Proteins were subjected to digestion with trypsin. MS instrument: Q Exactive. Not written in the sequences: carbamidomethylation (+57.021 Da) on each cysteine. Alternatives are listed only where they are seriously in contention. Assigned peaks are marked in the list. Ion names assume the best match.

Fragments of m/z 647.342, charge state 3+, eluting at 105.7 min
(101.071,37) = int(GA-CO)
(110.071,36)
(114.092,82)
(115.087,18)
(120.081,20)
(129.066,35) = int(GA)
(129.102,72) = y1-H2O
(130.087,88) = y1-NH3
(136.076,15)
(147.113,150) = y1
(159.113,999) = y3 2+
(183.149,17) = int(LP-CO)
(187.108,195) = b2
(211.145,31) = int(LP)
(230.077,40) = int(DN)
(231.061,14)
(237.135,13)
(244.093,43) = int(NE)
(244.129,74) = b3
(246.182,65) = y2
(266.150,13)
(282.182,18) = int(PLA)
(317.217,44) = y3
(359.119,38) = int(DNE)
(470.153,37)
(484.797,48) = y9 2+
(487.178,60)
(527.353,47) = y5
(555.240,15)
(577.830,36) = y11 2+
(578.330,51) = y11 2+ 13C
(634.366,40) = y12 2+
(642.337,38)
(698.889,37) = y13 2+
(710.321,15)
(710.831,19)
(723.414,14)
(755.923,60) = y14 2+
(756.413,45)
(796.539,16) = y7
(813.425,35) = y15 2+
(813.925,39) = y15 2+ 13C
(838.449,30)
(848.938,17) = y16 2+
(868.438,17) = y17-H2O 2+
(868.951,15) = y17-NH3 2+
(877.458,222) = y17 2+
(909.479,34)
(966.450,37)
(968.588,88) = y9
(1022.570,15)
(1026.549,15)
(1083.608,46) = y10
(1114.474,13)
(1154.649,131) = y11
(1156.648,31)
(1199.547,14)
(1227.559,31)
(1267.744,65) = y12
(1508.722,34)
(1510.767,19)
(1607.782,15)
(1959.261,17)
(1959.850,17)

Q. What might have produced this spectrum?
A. SVGADNEIADGDRLPLAVK - confident, 99%

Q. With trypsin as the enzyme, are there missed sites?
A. Yes; the enzyme missed 1, after R13.

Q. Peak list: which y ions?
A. y1, y2, y3, y5, y7, y9, y10, y11, y12, y13, y14, y15, y16 and y17.

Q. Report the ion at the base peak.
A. That peak, m/z 159.113, is y3 2+: the last 3 residues (AVK), charge 2+.

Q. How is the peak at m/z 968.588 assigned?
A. m/z 968.588 is identified as y9, representing the last 9 residues (GDRLPLAVK), charge 1+.